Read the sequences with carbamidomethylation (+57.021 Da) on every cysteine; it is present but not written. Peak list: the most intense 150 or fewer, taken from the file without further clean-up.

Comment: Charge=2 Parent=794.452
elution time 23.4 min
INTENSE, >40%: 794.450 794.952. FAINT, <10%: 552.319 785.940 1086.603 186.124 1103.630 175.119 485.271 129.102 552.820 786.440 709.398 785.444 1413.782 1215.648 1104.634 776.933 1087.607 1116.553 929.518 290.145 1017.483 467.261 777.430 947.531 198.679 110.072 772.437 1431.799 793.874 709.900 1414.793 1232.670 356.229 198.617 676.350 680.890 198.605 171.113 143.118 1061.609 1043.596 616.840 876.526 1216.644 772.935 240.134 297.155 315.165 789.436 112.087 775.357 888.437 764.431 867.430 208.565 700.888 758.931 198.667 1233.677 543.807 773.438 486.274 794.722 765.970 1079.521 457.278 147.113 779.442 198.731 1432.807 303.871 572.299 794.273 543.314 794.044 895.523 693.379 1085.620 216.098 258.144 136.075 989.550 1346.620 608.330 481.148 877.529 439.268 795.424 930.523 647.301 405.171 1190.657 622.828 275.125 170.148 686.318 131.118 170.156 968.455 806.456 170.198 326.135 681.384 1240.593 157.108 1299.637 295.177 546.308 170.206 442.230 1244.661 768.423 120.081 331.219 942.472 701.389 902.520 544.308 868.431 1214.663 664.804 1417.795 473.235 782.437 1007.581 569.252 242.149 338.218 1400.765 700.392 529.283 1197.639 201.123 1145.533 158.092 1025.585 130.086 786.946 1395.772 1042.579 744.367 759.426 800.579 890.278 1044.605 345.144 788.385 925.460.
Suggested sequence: AVGKEPSLIFTNRR, probability 99%
Mods: none | Chemical formula: C70H118N22O20 | Theoretical neutral mass: 1586.8893 Da | Bond coverage: 10 of 13 | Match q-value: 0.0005 | Taxon: Homo sapiens
Marked peaks:
| m/z | ion |
|---|---|
| 175.12 | y1 +R |
| 331.22 | y2 +R |
| 546.31 | y4 +TN |
| 693.38 | y5 +F |
| 806.46 | y6 +I |
| 1103.63 | y9 +PSL |
| 552.32 | y9++ |
| 1232.67 | y10 +E |
| 616.84 | y10++ |
| 680.89 | y11++ +K |
| 1417.80 | y12 +G |
| 709.40 | y12++ |
| 758.93 | y13++ +V |
| 171.11 | b2 +AV |
| 356.23 | b4 +GK |
| 485.27 | b5 +E |
| 782.44 | b8 +PSL |
| 895.52 | b9 +I |
| 1413.78 | b13 |
| 157.11 | y1-H2O |
| 158.09 | y1-NH3 |
| 529.28 | y4-NH3 |
| 676.35 | y5-NH3 |
| 789.44 | y6-NH3 |
| 902.52 | y7-NH3 |
| 989.55 | y8-NH3 |
| 1085.62 | y9-H2O |
| 1086.60 | y9-NH3 |
| 543.31 | y9-H2O++ |
| 543.81 | y9-NH3++ |
| 1214.66 | y10-H2O |
| 1215.65 | y10-NH3 |
| 608.33 | y10-NH3++ |
| 1400.77 | y12-NH3 |
| 700.39 | y12-H2O++ |
| 700.89 | y12-NH3++ |
| 338.22 | b4-H2O |
| 467.26 | b5-H2O |
| 764.43 | b8-H2O |
| 1395.77 | b13-H2O |
| 143.12 | a2 |
| 457.28 | a5 |
| 785.44 | precursor-H2O++ |
| 785.94 | precursor-NH3++ |
| 794.45 | precursor++ |
| 186.12 | internal GK |
| 201.12 | internal SL |
| 216.10 | internal TN |
| 240.13 | internal KE-H2O |
| 258.14 | internal KE |
| 297.16 | internal GKE-H2O |
| 315.17 | internal GKE |
| 442.23 | internal KEPS |
| 112.09 | immonium R-NH3 |
| 120.08 | immonium F |
| 486.27 | b5 isotope |
| 544.31 | y9-NH3++ isotope |
| 552.82 | y9++ isotope |
| 701.39 | y12-NH3++ isotope |
| 709.90 | y12++ isotope |
| 759.43 | y13++ isotope |
| 786.44 | precursor-NH3++ isotope |
| 786.95 | precursor-NH3++ 2nd isotope |
| 794.95 | precursor++ isotope |
| 1087.61 | y9-NH3 isotope |
| 1104.63 | y9 isotope |
| 1216.64 | y10-NH3 isotope |
| 1233.68 | y10 isotope |
| 1414.79 | b13 isotope |

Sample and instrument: The sample was sourced from Homo sapiens. The sample: material: right atrium biopsy; clinical group: mitral valve regurgitation; fraction: 5. The protease used was trypsin. These are HCD spectra acquired on Q Exactive.